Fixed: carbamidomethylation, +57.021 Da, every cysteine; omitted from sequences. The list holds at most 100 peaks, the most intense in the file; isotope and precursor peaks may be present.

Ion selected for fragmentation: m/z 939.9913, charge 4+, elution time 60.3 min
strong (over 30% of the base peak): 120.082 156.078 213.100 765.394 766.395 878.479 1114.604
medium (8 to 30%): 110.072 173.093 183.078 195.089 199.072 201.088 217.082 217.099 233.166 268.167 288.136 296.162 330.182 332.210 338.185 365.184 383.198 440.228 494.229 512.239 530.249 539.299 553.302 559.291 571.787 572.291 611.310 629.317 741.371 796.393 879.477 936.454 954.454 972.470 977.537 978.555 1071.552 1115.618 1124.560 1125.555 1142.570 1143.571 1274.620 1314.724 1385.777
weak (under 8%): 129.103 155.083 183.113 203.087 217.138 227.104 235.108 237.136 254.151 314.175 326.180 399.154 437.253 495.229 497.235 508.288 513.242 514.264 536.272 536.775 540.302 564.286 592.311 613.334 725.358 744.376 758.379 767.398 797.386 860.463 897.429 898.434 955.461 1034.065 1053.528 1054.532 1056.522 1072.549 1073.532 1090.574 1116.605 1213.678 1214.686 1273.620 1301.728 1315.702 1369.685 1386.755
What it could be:
1. EALSEVNATGVAMLFSAGTFLYVATVHVLPEVGGIGH (prob. 99%)
Modifications: none | Chemical formula: C171H266N42O51S | Theoretical neutral mass: 3755.9233 Da | Precursor mass error: +3.4 ppm | Explained intensity: 76% | Cleavages seen: 20 of 36 | Protein: Zinc transporter ZIP9 (SLC39A9, Q9NUM3) | Position in protein: 235-271 | Precursor neutral mass: 3755.936 Da | Order not fixed by the main ion series: E1-A2, S4-E5, N7-G10, L14-V23, P30-E31
Peak labels:
- 765.394: y8+
- 1114.604: y11+
- 120.082: immonium F
- 213.100: y2+
- 766.395: y8+ isotope
- 878.479: y9+
- 156.078: y1+
- 1142.570: b12+
- 201.088: b2+
- 440.228: y5+
- 110.072: immonium H
- 383.198: y8++
- 539.299: y6+
- 199.072: internal SE-H2O
- 1071.552: b11+
- 879.477: y9+ isotope
- 796.393: b8-H2O+
- 512.239: b5-H2O+
- 1125.555: b12-NH3+
- 1143.571: b12+ isotope
- 977.537: y10+
- 1314.724: y13+
- 296.162: b3-H2O+
- 611.310: b6-H2O+
- 195.089: y2-H2O+
- 629.317: b6+
- 972.470: b10+
- 1124.560: b12-H2O+
- 954.454: b10-H2O+
- 553.302: internal PEVGGI
- 173.093: a2+
- 183.078: b2-H2O+
- 1385.777: y14+
- 217.082: internal SE
- 530.249: b5+
- 217.099: internal FS-H2O
- 338.185: internal TVH
- 1054.532: b11-H2O+ isotope
- 237.136: internal VH
- 1273.620: b13+
- 1072.549: b11+ isotope
- 898.434: b9-NH3+
- 203.087: internal AM
- 955.461: b10-H2O+ isotope
- 437.253: internal TVHV
- 540.302: y6+ isotope
- 227.104: internal PE
- 897.429: b9-H2O+
- 1213.678: y12+
- 767.398: y8+ 2nd isotope
- 235.108: internal FS
- 326.180: y3+
- 314.175: b3+
- 860.463: y9-H2O+
- 1053.528: b11-H2O+
- 513.242: b5-H2O+ isotope
- 1369.685: b14-NH3+
- 1214.686: y12+ isotope
- 725.358: b7-H2O+

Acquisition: The sample was taken from Homo sapiens. Method used for fragmentation: HCD.